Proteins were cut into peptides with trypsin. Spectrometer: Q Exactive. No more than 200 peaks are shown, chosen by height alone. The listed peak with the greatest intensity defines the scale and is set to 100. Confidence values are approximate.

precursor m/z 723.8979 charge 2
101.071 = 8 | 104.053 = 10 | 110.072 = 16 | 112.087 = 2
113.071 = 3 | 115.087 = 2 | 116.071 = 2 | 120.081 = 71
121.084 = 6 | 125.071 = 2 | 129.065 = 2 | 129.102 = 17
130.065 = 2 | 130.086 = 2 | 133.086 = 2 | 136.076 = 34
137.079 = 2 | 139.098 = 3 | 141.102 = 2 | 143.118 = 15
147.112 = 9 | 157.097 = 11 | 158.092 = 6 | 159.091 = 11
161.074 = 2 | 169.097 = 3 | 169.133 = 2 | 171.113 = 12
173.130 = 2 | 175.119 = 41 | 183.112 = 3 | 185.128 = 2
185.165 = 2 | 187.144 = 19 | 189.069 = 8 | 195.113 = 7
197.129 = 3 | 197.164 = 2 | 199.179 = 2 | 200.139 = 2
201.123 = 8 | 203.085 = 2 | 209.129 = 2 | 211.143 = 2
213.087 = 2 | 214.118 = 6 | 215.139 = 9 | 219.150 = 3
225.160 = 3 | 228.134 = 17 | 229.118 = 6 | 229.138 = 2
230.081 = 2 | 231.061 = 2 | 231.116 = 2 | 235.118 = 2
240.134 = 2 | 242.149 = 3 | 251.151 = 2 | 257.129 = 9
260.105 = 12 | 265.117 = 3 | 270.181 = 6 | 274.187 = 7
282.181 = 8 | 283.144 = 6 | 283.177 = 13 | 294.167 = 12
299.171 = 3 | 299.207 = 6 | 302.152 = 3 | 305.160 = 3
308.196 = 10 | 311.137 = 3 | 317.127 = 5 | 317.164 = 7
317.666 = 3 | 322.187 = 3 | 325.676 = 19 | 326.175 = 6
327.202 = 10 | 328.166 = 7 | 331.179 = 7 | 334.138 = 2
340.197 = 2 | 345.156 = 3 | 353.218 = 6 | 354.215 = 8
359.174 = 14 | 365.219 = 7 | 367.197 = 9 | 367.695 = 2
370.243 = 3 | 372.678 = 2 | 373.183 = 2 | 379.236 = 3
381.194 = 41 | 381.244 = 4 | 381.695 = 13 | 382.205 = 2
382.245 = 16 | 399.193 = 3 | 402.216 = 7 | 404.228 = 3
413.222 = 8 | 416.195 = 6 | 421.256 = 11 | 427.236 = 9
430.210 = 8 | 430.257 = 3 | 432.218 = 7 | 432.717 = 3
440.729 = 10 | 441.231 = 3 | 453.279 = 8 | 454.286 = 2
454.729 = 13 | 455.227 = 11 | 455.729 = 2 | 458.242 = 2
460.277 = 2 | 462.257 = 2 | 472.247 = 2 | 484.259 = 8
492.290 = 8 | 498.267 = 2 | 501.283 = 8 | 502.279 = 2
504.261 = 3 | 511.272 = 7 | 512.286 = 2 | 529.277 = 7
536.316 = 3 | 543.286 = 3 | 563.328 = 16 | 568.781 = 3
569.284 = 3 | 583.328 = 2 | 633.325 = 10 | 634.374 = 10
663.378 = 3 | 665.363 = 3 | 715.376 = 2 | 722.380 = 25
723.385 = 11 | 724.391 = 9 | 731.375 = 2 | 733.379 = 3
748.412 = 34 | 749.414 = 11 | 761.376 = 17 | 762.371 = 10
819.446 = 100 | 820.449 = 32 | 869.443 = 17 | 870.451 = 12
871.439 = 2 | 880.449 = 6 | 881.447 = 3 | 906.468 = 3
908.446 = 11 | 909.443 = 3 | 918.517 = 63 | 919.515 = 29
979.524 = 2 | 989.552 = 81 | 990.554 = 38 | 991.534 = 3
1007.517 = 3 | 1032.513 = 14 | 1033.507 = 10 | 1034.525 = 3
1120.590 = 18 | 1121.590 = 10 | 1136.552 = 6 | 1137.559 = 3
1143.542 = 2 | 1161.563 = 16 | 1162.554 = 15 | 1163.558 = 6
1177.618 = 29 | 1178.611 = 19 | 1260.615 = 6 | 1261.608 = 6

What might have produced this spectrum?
{"VGLGMAVANAAAFVR": 0.99}

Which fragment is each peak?
104.053  imm M
112.087  imm R-NH3
120.081  imm F
121.084  imm F isotope
129.102  a2
143.118  int GL-CO
157.097  b2
158.092  y1-NH3
161.074  int GM-CO
171.113  int GL
175.119  y1
189.069  int GM
203.085  int MA
214.118  int AAA
228.134  int GLG
229.138  int GLG isotope
242.149  int AVA
260.105  int GMA
270.181  b3
274.187  y2
299.207  a4
302.152  int LGM
327.202  b4
359.174  int GLGM
404.228  y3-NH3
421.256  y3
458.242  b5
492.290  y4
501.283  a6
511.272  b6-H2O
529.277  b6
563.328  y5
634.374  y6
715.376  precursor-NH3++
731.375  y7-NH3
748.412  y7
749.414  y7 isotope
819.446  y8
820.449  y8 isotope
918.517  y9
919.515  y9 isotope
989.552  y10
990.554  y10 isotope
1120.590  y11
1121.590  y11 isotope
1177.618  y12
1178.611  y12 isotope